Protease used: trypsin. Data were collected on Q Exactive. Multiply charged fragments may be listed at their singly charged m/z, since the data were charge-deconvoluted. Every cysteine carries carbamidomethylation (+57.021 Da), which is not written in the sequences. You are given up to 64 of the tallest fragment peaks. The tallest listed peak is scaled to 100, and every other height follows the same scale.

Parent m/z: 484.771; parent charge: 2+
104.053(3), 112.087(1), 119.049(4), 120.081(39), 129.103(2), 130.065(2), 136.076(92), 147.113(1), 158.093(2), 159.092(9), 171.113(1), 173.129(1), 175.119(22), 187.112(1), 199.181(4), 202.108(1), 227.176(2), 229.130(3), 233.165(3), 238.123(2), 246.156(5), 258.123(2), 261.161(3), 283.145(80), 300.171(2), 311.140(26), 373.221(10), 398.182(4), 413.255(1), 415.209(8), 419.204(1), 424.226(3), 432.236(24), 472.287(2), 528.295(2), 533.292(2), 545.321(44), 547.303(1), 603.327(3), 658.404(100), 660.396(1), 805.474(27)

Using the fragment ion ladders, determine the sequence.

The precursor at m/z 484.771, charge 2+, has a neutral mass of 967.527 Da.

Stepping through the y ions from the C-terminus, beginning from water plus a proton (19.018):
y1 175.119: +156.101 = R
y2 246.156: +71.037 = A
y3 432.236: +186.080 = W
y4 545.321: +113.085 = L/I
y5 658.404: +113.083 = L/I
y6 805.474: +147.070 = F
Last y ion to MH+: 163.06 = Y

Starting from a proton (1.007), the b series reads from the N-terminus:
b2 311.140: +310.133 = a gap that may be F + Y (this step gives no order)
b3 424.226: +113.086 = L/I

matched_peptide = YFLLWAR; calculated_mass = 967.528 Da. Telling L from I takes more than these masses.

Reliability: 0.99
Annotated peaks:
| m/z | ion |
|---|---|
| 175.119 | y1 |
| 246.156 | y2 |
| 432.236 | y3 |
| 545.321 | y4 |
| 658.404 | y5 |
| 805.474 | y6 |
| 311.140 | b2 |
| 424.226 | b3 |
| 158.093 | y1-NH3 |
| 229.130 | y2-NH3 |
| 415.209 | y3-NH3 |
| 528.295 | y4-NH3 |
| 283.145 | a2 |
| 199.181 | int LL-CO |
| 227.176 | int LL |
| 233.165 | int FL-CO |
| 258.123 | int WA |
| 261.161 | int FL |
| 300.171 | int LW |
| 413.255 | int LLW |
| 112.087 | immonium R-NH3 |
| 120.081 | immonium F |
| 136.076 | immonium Y |
| 159.092 | immonium W |